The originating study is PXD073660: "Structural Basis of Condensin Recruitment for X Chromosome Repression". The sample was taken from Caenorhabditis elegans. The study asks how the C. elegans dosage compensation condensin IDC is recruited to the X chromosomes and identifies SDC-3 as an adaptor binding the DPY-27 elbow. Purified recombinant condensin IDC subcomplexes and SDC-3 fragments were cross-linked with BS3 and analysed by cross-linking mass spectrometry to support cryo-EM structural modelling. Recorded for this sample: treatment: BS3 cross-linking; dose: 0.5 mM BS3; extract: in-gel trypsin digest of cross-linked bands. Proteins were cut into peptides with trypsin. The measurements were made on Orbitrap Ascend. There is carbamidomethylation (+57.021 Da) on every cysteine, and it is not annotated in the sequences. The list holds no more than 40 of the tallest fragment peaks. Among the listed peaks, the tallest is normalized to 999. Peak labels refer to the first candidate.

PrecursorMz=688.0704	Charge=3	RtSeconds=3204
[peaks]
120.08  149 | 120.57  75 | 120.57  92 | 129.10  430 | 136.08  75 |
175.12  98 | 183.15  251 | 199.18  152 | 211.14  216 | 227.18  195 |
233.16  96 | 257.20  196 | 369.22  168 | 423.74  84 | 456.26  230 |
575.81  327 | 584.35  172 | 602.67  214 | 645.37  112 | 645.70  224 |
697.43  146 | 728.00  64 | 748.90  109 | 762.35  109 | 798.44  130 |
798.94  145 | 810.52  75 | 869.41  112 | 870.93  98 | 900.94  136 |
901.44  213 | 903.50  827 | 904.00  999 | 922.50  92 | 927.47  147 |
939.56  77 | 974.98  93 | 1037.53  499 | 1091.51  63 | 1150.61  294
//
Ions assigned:
* 175.12 = y1 +R
* 369.22 = y3 +PP
* 456.26 = y4 +S
* 584.35 = y5 +K
* 697.43 = y6 +L
* 810.52 = y7 +I
* 939.56 = y8 +E
* 748.90 = y13++
* 798.44 = y14++ +V
* 903.50 = y16++ +PL
* 602.67 = y16+++
* 645.37 = y17+++ +K
* 257.20 = b2 +KK
* 129.10 = b2++
* 645.70 = y17+++ M+1
* 798.94 = y14++ M+1
* 904.00 = y16++ M+1
First choice: KKPLVEEDALEILKSPPR (confident)
Matched intensity: 55% | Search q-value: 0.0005 | Protein match: Condensin complex subunit capg-1 (capg-1, G5EFJ4) | Protein positions: 1101-1118 | Taxon: Caenorhabditis elegans